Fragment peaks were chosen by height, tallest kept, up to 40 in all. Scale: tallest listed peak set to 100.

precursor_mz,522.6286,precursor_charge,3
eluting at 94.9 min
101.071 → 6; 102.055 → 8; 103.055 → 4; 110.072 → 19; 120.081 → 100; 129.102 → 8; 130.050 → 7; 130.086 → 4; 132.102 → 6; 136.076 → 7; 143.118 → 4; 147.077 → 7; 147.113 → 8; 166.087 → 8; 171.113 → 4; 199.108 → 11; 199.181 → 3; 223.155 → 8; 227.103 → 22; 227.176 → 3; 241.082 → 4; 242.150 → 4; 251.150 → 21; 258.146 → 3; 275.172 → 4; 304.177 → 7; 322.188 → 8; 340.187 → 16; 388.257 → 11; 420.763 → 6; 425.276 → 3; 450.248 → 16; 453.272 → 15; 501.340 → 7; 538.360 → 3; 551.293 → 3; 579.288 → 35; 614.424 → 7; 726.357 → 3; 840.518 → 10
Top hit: HLAQEFPEIIIQK
Assignment confidence: secure
Other possibilities: none
Mods: none | Elemental formula: C73H116N18O20 | Error: +1.7 ppm | Matched intensity: 87% | Source protein: Platelet endothelial cell adhesion molecule (PECAM1, P16284) | Position in protein: 262-274 | Protein's organism: Homo sapiens | Order taken from the database: H1-L2, P7-E8
Peak labels:
101.071 imm Q
102.055 imm E
110.072 imm H
120.081 imm F
129.102 y1-H2O
130.086 y1-NH3
147.113 y1
199.108 internal-PE-CO
199.181 internal-II-CO
223.155 a2
227.103 internal-PE
227.176 internal-II
242.150 internal-IQ
251.150 b2
258.146 y2-NH3
275.172 y2
304.177 b3-H2O
322.188 b3
340.187 internal-PEI
388.257 y3
420.763 y7 2+
450.248 b4
453.272 internal-PEII
501.340 y4
551.293 a5
579.288 b5
614.424 y5
726.357 b6
840.518 y7

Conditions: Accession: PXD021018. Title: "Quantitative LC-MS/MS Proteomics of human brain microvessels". The origin of the sample is Homo sapiens. Sample conditions: material: brain microvessels; extract: tryptic peptides (FASP). Proteins were subjected to digestion with trypsin. Recorded with HCD fragmentation (instrument: Q Exactive HF).